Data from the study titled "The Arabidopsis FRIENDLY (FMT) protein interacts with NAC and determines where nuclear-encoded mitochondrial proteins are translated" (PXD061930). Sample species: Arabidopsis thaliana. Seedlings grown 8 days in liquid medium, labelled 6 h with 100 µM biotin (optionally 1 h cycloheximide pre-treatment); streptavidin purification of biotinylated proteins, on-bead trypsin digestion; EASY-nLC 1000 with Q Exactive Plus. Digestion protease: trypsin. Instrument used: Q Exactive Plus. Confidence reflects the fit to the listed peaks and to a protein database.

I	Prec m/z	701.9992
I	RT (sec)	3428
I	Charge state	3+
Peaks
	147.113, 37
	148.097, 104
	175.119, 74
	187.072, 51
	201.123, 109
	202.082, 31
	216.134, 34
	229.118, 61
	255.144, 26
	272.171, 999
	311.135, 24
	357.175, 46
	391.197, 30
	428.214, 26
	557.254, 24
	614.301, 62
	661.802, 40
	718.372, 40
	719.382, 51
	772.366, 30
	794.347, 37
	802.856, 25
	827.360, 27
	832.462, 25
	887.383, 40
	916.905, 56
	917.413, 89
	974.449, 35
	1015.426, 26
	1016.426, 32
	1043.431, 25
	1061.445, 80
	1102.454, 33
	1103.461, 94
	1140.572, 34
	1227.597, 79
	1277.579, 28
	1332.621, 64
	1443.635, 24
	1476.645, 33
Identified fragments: y2 (272.17), a2 (201.12), b16^2+ isotope (917.41), y1 (175.12), y11 (1332.62), b2 (229.12), b16^2+ (916.91), b3 (357.18), SK internal (216.13), DFK internal (391.20), b4 (428.21), y2-17 (255.14), b5 (557.25)
Top candidate: VEQAESKPVEDDDFKDPR [0.90]
Modified residues: none
Elemental formula: C89H138N24O35
Monoisotopic mass: 2102.9756 Da
Precursor error: +0.1 ppm
Matched intensity: 59%
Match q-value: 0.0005
Precursor neutral mass: 2102.976 Da